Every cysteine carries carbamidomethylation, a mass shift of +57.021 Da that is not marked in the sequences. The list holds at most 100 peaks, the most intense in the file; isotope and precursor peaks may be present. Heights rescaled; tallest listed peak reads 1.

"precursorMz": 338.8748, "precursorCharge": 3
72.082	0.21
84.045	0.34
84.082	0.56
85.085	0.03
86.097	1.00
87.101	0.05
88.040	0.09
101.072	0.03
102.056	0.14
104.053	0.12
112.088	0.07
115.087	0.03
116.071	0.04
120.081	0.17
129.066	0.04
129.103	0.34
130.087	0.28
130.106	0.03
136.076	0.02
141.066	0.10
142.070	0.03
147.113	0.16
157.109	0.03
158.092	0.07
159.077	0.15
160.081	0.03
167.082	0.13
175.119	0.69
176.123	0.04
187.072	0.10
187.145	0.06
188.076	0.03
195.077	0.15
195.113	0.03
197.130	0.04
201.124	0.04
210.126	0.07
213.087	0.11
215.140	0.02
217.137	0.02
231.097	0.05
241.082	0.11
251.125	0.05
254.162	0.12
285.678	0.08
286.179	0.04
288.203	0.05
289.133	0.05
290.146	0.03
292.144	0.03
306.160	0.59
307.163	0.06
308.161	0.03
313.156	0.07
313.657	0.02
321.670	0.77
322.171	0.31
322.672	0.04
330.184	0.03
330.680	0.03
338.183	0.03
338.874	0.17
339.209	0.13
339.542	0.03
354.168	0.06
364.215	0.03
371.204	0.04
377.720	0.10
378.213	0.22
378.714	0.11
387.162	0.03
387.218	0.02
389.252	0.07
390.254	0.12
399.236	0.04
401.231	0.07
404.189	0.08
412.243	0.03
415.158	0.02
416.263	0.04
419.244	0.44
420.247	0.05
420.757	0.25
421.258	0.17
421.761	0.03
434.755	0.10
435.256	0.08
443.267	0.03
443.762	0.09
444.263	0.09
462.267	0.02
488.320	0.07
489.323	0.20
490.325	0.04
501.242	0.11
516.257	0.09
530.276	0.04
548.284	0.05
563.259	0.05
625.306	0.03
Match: RVDRDILK (strong)
PTMs: none
Elemental formula: C43H79N15O13
Calculated monoisotopic mass: 1013.5982 Da
Mass error: +4.3 ppm
Protein match: Lamina-associated polypeptide 2, isoforms beta/delta/epsilon/gamma (Tmpo, Q61029)
Position in protein: 338-345
Peak assignments: 86.097 is immonium L/I; 321.670 is b5^2; 84.082 is immonium K-NH3; 129.103 is y1-H2O; 322.171 is b5^2 iso1; 130.087 is y1-NH3; 420.757 is y7-H2O^2; 378.213 is b6^2; 72.082 is immonium V; 421.258 is y7-H2O^2 iso1; 120.081 is b2-NH3^2; 338.874 is parent^3; 147.113 is y1; 339.209 is parent^3 iso1; 378.714 is b6^2 iso1; 434.755 is b7^2; 88.040 is immonium D; 435.256 is b7^2 iso1; 112.088 is immonium R-NH3; 313.156 is b5-NH3^2; 187.145 is y3^2; 87.101 is immonium L/I iso1; 371.204 is b3; 322.672 is b5^2 iso2; 625.306 is b5-NH3; 421.761 is y7-H2O^2 iso2; 387.162 is internal DRD; 130.106 is y1-H2O iso1; 339.542 is parent^3 iso2; 85.085 is immonium K-NH3 iso1; 313.657 is b5-NH3^2 iso1
Probably mixed in: RPFDPNDR, charge 3, m/z 339.50; its peaks: 175.119 is y1; 254.162 is b2; 290.146 is y2; 401.231 is b3; 404.189 is y3; 501.242 is y4; 516.257 is b4

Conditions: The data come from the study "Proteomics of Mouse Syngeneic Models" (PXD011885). The analysed material came from Mus musculus. Proteins were digested with trypsin. The mass spectrometer used was Q Exactive, with HCD as the fragmentation method.